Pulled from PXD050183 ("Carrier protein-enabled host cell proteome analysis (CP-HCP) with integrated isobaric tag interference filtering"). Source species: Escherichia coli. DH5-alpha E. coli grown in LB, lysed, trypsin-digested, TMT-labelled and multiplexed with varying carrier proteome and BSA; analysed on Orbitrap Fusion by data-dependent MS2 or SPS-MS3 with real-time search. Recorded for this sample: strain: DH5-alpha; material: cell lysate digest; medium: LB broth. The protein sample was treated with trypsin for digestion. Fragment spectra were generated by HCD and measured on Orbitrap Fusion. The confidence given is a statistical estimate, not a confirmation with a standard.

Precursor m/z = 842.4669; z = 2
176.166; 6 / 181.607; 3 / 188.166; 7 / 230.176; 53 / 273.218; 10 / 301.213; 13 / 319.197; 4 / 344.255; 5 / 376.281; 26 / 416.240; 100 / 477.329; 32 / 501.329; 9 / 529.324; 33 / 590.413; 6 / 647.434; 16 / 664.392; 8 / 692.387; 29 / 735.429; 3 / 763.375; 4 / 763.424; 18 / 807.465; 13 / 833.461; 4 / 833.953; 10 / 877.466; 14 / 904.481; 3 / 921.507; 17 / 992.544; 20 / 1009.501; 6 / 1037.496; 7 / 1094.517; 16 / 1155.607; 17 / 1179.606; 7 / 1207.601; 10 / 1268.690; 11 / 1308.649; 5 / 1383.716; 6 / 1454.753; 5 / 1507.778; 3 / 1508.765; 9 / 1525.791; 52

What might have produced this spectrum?
[+229.1629]-ADIYANC[+57.0215]GITK[+229.1629] (99%)

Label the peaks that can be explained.
- y(1), 376.281
- y(2), 477.329
- y(3), 590.413
- y(4), 647.434
- y(5), 807.465
- y(6), 921.507
- y(7), 992.544
- y(8), 1155.607
- y(9), 1268.690
- y(10), 1383.716
- b(1), 301.213
- b(2), 416.240
- b(3), 529.324
- b(4), 692.387
- b(5), 763.424
- b(6), 877.466
- b(7), 1037.496
- b(8), 1094.517
- b(9), 1207.601
- b(10), 1308.649
- y(6)-NH3, 904.481
- a(1), 273.218
- a(3), 501.329
- a(4), 664.392
- a(5), 735.429
- a(7), 1009.501
- a(9), 1179.606
- prec-H2O++, 833.461
- prec-NH3++, 833.953

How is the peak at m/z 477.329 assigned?
m/z 477.329 is identified as y(2), representing the last 2 residues (TK), charge 1+.